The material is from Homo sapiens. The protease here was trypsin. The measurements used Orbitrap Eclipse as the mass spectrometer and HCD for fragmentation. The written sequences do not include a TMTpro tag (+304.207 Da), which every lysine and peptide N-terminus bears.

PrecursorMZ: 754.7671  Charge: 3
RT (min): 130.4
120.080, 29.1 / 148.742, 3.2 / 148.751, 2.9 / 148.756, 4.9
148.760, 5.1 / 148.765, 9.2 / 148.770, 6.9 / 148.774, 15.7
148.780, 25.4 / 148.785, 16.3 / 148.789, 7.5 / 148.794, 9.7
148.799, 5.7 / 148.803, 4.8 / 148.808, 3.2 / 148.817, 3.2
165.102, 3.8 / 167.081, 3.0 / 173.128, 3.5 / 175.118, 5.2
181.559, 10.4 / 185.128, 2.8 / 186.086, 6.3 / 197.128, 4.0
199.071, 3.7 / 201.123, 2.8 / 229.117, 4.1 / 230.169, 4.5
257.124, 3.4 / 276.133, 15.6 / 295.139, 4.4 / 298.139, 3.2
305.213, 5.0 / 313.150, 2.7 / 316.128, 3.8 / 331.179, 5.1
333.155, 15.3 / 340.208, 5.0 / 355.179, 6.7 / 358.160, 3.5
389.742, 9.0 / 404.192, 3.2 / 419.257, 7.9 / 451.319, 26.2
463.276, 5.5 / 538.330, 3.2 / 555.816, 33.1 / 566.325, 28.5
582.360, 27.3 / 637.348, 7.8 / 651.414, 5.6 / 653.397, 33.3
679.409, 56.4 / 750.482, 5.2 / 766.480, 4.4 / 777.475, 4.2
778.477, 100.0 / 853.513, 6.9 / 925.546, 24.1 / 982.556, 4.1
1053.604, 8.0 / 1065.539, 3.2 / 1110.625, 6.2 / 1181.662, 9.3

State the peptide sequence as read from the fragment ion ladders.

Precursor m/z 754.7671, charge 3+, neutral mass 2261.279 Da.

Start at 19.018 (water plus a proton) and follow the y series from the C-terminus:
y1 451.319: +432.301 = K(+304.21)
y2 582.360: +131.041 = M
y3 653.397: +71.037 = A
y4 766.480: +113.083 = L/I
y5 853.513: +87.033 = S
y6 982.556: +129.043 = E
End of the y ladder to MH+: 1279.73 = unidentified residues

b series, N-terminal end first, starting from the mass of a proton (1.007):
b1 419.257: +418.250 = N with the terminal +304.21
b2 566.325: +147.068 = F
b3 679.409: +113.084 = L/I
b4 778.477: +99.068 = V
b5 925.546: +147.069 = F
b6 1053.604: +128.058 = Q
b7 1110.625: +57.021 = G
b8 1181.662: +71.037 = A

From b 1181.662, y 982.556 and the neutral mass: 99.08 = V

Match = NFLVFQGAVESIAMK, mass (calc.) = 2261.274 Da. Note that the steps do not separate L from I.

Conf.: 99%
Peak annotations: imm(F) = 120.080; internal SI-CO = 173.128; internal IA = 185.128; internal QG = 186.086; internal SI = 201.123; internal VE = 229.117; internal QGA = 257.124; internal FQ = 276.133; intact tag = 305.213; internal FQG = 333.155; internal FQGA = 404.192; b1 = 419.257; y1 = 451.319; a2 = 538.330; b2 = 566.325; y2 = 582.360; a3 = 651.414; y3 = 653.397; b3 = 679.409; a4 = 750.482; y4 = 766.480; b4 = 778.477; y5 = 853.513; b5 = 925.546; y6 = 982.556; b6 = 1053.604; b7 = 1110.625; b8 = 1181.662